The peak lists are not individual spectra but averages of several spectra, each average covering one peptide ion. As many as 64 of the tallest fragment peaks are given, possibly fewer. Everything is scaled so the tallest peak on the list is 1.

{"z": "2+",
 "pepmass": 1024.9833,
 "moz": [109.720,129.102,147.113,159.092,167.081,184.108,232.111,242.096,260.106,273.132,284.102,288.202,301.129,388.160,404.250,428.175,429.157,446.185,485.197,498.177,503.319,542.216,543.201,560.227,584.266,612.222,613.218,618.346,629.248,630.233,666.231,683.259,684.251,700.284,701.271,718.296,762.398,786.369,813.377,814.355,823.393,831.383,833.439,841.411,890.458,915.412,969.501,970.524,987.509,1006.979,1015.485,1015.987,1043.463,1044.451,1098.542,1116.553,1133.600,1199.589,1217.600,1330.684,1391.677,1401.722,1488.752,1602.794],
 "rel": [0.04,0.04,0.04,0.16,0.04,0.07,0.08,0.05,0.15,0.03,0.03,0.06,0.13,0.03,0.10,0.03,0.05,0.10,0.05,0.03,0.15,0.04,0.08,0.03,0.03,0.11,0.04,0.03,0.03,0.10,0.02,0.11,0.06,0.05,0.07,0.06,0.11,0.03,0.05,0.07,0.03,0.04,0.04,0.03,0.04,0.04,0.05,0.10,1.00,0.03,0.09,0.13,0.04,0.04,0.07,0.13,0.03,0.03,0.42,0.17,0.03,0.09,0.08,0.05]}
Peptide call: QMWN(deam)SAITEPGAGSDVGSLK (confidence 99%)
Elemental formula: C87H137N23O32S
Bond coverage: 15 of 19
Protein match: Crotonobetainyl-CoA reductase (caiA, P60584)
Species: Escherichia coli
Stretches of unproven order: Q1-M2, G13-S14, G17-L19
Peak labels:
- 147.113: y1
- 404.250: y4
- 503.319: y5
- 618.346: y6
- 762.398: y8
- 833.439: y9
- 890.458: y10
- 987.509: y11
- 1116.553: y12
- 1217.600: y13
- 1330.684: y14
- 1401.722: y15
- 1488.752: y16
- 260.106: b2
- 446.185: b3
- 129.102: y1-H2O
- 969.501: y11-H2O
- 1098.542: y12-H2O
- 1199.589: y13-H2O
- 242.096: b2-H2O
- 428.175: b3-H2O
- 429.157: b3-NH3
- 543.201: b4-H2O
- 630.233: b5-H2O
- 701.271: b6-H2O
- 814.355: b7-H2O
- 1044.451: b9-H2O
- 232.111: a2
- 1015.987: parent-H2O++
- 485.197: internal PGAGSD
- 159.092: imm(W)

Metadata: The sample is from Escherichia coli. Method used for fragmentation: HCD.